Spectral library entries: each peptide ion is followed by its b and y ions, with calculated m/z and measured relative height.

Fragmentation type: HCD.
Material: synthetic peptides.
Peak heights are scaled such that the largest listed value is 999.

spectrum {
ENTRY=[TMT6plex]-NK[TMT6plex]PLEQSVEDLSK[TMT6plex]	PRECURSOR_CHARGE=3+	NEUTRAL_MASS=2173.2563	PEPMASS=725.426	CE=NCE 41
344.213 539 = b1
351.239 579 = b2^2+
376.276 729 = y1
399.766 130 = b3^2+
456.308 380 = b4^2+
463.308 999 = y2
520.829 969 = b5^2+
576.392 889 = y3
584.858 749 = b6^2+
628.374 500 = b7^2+
677.908 60 = b8^2+
691.419 480 = y4
701.471 370 = b2
742.430 90 = b9^2+
798.524 40 = b3
799.943 210 = b10^2+
820.461 470 = y5
911.608 90 = b4
916.032 20 = y12^2+
919.530 150 = y6
1006.562 200 = y7
1040.651 180 = b5
1134.620 40 = y8
1168.709 60 = b6
1263.663 40 = y9
1473.800 60 = y11
1598.879 30 = b10
}

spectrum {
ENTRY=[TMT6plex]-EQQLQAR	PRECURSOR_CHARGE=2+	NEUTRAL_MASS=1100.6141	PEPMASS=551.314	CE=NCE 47
175.119 969 = y1
246.156 160 = y2
359.213 500 = b1
374.215 130 = y3
487.271 669 = b2
615.330 999 = b3
728.414 320 = b4
743.416 300 = y6
}

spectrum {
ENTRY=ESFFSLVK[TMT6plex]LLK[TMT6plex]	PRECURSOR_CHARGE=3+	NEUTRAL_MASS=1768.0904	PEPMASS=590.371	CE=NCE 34
217.082 60 = b2
364.150 80 = b3
376.276 450 = y1
480.355 639 = y4^2+
489.360 420 = y2
511.219 10 = b4
529.889 669 = y5^2+
584.334 40 = b8^2+
586.431 390 = y6^2+
602.444 340 = y3
629.947 999 = y7^2+
703.481 649 = y8^2+
777.015 120 = y9^2+
820.531 40 = y10^2+
}

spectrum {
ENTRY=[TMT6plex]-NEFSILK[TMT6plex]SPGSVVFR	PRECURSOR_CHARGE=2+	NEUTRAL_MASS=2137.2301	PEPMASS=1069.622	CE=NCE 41
175.119 639 = y1
322.187 150 = y2
344.213 709 = b1
421.256 130 = y3
473.256 999 = b2
520.324 100 = y4
603.364 40 = y9^2+
607.356 60 = y5
620.324 529 = b3
645.895 170 = b7^2+
659.906 50 = y10^2+
664.378 50 = y6
689.411 70 = b8^2+
707.356 879 = b4
716.448 50 = y11^2+
759.964 30 = y12^2+
761.430 519 = y7
766.448 90 = b10^2+
809.964 240 = b11^2+
820.440 370 = b5
833.498 30 = y13^2+
848.462 330 = y8
859.498 110 = b12^2+
909.032 40 = b13^2+
933.524 250 = b6
982.567 30 = b14^2+
1205.720 130 = y9
1290.782 70 = b7
1318.804 100 = y10
1377.814 30 = b8
1431.889 40 = y11
1518.921 60 = y12
1665.989 30 = y13
}

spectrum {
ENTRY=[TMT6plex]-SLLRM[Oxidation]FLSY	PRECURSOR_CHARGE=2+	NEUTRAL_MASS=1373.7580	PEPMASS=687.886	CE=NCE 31
182.081 384 = y1
269.113 897 = y2
317.202 282 = b1
350.239 448 = b4^2+
382.197 115 = y3
423.757 230 = b5^2+
430.286 307 = b2
497.291 307 = b6^2+
543.370 461 = b3
553.833 922 = b7^2+
597.349 999 = b8^2+
699.471 218 = b4
832.402 90 = y6
945.486 179 = y7
993.575 128 = b6
1058.570 141 = y8
1106.659 115 = b7
}

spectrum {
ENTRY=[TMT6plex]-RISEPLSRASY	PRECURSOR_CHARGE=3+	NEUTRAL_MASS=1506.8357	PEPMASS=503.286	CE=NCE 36
182.081 163 = y1
193.639 105 = b1^2+
269.113 105 = y2
293.697 58 = b3^2+
358.219 407 = b4^2+
386.271 35 = b1
397.214 105 = y7^2+
406.745 139 = b5^2+
463.287 151 = b6^2+
496.251 35 = y4
506.803 116 = b7^2+
583.283 360 = y5
586.387 23 = b3
696.367 337 = y6
715.430 105 = b4
793.420 999 = y7
922.463 46 = y8
925.567 35 = b6
1009.495 70 = y9
1012.599 23 = b7
1122.579 58 = y10
}

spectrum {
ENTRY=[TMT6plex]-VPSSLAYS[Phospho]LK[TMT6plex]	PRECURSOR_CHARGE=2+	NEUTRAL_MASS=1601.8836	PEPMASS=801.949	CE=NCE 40
329.239 999 = b1
376.276 509 = y1
426.291 20 = b2
489.360 200 = y2
513.323 40 = b3
600.355 120 = b4
713.440 80 = b5
784.477 110 = b6
947.540 30 = b7
}

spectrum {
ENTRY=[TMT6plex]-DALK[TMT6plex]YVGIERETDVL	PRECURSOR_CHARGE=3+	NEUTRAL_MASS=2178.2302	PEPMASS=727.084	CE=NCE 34
132.102 189 = y1
231.170 216 = y2
345.197 999 = b1
346.197 108 = y3
416.234 378 = b2
443.792 702 = b4^2+
525.323 756 = b5^2+
529.318 216 = b3
574.858 675 = b6^2+
603.368 621 = b7^2+
659.910 405 = b8^2+
724.432 324 = b9^2+
732.389 135 = y6
825.967 81 = y12^2+
882.509 54 = y13^2+
918.027 216 = y14^2+
974.515 27 = y8
975.041 108 = b13^2+
1031.537 216 = y9
1049.640 27 = b5
1130.605 81 = y10
1293.668 108 = y11
}

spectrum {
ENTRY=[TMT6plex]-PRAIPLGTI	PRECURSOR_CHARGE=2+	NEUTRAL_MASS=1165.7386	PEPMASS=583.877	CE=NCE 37
132.102 420 = y1
233.150 539 = y2
290.171 60 = y3
334.226 370 = b4^2+
382.753 939 = b5^2+
403.255 20 = y4
439.295 689 = b6^2+
467.805 999 = b7^2+
483.324 80 = b2
500.308 310 = y5
518.329 639 = b8^2+
554.361 140 = b3
613.392 20 = y6
667.445 549 = b4
764.498 30 = b5
877.582 290 = b6
934.604 440 = b7
1035.651 100 = b8
}

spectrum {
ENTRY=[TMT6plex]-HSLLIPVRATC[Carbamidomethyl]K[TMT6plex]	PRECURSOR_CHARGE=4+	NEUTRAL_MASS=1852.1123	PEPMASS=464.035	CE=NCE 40
184.118 80 = b1^2+
227.634 120 = b2^2+
284.176 50 = b3^2+
354.209 30 = y7^3+
367.229 320 = b1
376.276 310 = y1
397.260 20 = b5^2+
432.750 50 = y5^2+
454.261 609 = b2
467.293 20 = y10^3+
482.284 170 = y6^2+
530.810 999 = y7^2+
536.306 100 = y2
567.345 529 = b3
587.352 130 = y8^2+
637.354 80 = y3
643.894 90 = y9^2+
680.429 220 = b4
708.391 140 = y4
}

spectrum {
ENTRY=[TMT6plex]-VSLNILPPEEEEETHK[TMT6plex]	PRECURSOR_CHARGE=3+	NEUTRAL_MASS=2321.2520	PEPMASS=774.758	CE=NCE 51
257.171 50 = y2^2+
329.239 310 = b1
376.276 280 = y1
416.271 509 = b2
513.335 110 = y2
529.355 410 = b3
614.382 60 = y3
643.398 999 = b4
743.425 20 = y4
756.482 100 = b5
}

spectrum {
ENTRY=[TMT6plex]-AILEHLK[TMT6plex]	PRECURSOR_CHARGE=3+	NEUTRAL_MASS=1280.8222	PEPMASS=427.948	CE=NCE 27
301.207 30 = b1
313.713 549 = y3^2+
376.276 779 = y1
378.234 50 = y4^2+
397.242 999 = b5^2+
414.291 170 = b2
434.776 20 = y5^2+
453.784 130 = b6^2+
489.360 789 = y2
527.375 210 = b3
626.419 90 = y3
656.418 659 = b4
755.461 10 = y4
793.477 40 = b5
}